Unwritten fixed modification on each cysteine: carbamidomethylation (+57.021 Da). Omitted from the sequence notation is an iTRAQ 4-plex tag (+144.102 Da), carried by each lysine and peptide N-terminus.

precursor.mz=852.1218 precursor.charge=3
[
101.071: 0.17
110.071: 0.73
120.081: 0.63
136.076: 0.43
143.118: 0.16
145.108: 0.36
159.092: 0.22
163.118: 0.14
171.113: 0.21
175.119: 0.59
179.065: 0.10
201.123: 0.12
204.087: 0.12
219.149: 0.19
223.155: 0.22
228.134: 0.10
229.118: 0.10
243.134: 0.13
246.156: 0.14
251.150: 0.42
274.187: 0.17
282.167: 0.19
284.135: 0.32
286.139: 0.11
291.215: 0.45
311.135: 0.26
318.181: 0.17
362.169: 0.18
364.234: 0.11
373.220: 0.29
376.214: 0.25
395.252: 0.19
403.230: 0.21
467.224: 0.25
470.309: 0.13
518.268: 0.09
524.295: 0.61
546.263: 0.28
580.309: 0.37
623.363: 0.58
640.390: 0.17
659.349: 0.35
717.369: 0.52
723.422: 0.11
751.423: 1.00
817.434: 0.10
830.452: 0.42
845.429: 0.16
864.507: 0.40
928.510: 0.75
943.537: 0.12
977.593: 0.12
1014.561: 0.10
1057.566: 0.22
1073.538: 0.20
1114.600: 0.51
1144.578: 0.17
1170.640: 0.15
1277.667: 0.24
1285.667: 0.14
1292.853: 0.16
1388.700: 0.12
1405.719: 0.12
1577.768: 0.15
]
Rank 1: HIEVQILGDQYGNILHLYER 99%
Explained intensity: 60% | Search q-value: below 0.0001 | Measured neutral mass: 2553.344 Da
Explained peaks:
immonium Q: 101.071
immonium H: 110.071
immonium Y: 136.076
internal LG-CO: 143.118
tag ion: 145.108
internal LG: 171.113
y(1): 175.119
internal EV-CO: 201.123
internal LH-CO: 223.155
internal VQ: 228.134
internal EV: 229.118
internal IE: 243.134
internal LH: 251.150
b(1): 282.167
internal LGD: 286.139
internal ILH: 364.234
b(5)++: 376.214
b(2): 395.252
y(3): 467.224
b(3): 524.295
y(4): 580.309
b(4): 623.363
y(5): 717.369
a(5): 723.422
b(5): 751.423
y(6): 830.452
b(6): 864.507
y(7): 943.537
b(7): 977.593
y(9): 1114.600
y(10): 1277.667
y(11)-NH3: 1388.700
y(11): 1405.719
y(13): 1577.768

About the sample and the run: The analysed material came from Mus musculus. The sample: material: sperm; itraq mix: Cmtm4 knockout and wild type. Digested with trypsin. Spectra were acquired on Q Exactive.